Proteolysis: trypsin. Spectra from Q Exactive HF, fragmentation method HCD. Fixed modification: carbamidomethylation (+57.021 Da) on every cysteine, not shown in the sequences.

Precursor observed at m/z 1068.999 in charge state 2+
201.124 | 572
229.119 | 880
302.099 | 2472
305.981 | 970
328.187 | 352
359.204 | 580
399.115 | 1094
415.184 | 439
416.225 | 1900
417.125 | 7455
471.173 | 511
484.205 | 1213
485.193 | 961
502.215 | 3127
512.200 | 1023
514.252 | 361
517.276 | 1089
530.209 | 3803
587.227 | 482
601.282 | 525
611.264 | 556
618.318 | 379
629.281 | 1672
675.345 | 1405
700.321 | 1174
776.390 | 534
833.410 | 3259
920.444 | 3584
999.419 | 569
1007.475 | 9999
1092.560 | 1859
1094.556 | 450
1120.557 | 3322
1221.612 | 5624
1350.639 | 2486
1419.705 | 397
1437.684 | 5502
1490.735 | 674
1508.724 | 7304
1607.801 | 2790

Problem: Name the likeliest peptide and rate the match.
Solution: {"N(+0.98)GEDIVASETISSGTGTTGPSR": "very strong, 98%"}

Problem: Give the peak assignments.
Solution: y3 at 359.204 | y4 at 416.225 | y5 at 517.276 | y6 at 618.318 | y7 at 675.345 | y8 at 776.390 | y9 at 833.410 | y10 at 920.444 | y11 at 1007.475 | y12 at 1120.557 | y13 at 1221.612 | y14 at 1350.639 | y15 at 1437.684 | y16 at 1508.724 | y17 at 1607.801 | b3 at 302.099 | b4 at 417.125 | b5 at 530.209 | b6 at 629.281 | b7 at 700.321 | b4-H2O at 399.115 | b5-H2O at 512.200 | b6-H2O at 611.264 | b10-H2O at 999.419 | a5 at 502.215 | a6 at 601.282 | internal IS at 201.124 | internal DI at 229.119 | internal DIV at 328.187 | internal GEDI at 415.184

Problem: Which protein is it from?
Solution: 2-hydroxyisocaproyl-CoA dehydratase activator (hadI, Q5U925), residues 20 to 41.

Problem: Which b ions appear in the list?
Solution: b3, b4, b5, b6 and b7.

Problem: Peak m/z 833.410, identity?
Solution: That peak, m/z 833.410, is y9: the last 9 residues (GTGTTGPSR), charge 1+.

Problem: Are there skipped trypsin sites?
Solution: None.